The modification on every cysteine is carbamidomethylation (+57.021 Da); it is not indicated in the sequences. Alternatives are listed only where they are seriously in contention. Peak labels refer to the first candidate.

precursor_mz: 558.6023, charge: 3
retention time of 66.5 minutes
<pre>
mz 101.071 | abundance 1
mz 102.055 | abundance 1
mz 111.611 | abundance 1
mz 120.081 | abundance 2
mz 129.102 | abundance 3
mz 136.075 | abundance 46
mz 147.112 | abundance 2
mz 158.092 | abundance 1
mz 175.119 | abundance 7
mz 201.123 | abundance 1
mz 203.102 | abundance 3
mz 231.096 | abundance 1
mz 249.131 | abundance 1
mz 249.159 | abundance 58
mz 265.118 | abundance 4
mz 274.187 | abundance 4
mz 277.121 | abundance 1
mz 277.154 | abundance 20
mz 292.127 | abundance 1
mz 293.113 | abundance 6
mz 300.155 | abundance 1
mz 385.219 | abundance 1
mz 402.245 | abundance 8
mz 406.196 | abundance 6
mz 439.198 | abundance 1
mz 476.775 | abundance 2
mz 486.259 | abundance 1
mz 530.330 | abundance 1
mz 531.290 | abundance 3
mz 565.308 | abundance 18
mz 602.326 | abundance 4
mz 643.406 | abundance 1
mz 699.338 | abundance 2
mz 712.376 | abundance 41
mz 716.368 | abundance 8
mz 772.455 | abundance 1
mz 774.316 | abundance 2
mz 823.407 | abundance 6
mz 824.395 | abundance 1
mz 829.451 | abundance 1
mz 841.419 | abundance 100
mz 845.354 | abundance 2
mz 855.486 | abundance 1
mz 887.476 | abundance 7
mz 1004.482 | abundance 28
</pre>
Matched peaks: 175.119 y(1); 402.245 y(3); 531.290 y(4); 602.326 y(5); 716.368 y(6); 829.451 y(7); 774.316 b(7); 845.354 b(8); 158.092 y(1)-NH3; 385.219 y(3)-NH3; 699.338 y(6)-NH3; 102.055 E immonium
Best candidate: VSDIDEDAINAEINR
Match confidence: 90%
Mods: none
Chemical formula: C68H112N20O29
Precursor error: -3.2 ppm
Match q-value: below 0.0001
Protein match: OmpA family protein (DWX27_06550, A0A3E4I2T6)
Protein positions: 233-247
Measured neutral mass: 1672.785 Da
Residues the ladder does not order: V1-D7, I13-N14

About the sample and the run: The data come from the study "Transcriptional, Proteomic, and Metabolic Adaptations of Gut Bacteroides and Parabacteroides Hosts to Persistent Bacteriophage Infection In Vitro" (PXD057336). Protein digestion was performed with trypsin. Instrument: Orbitrap Exploris 480; fragmentation: HCD.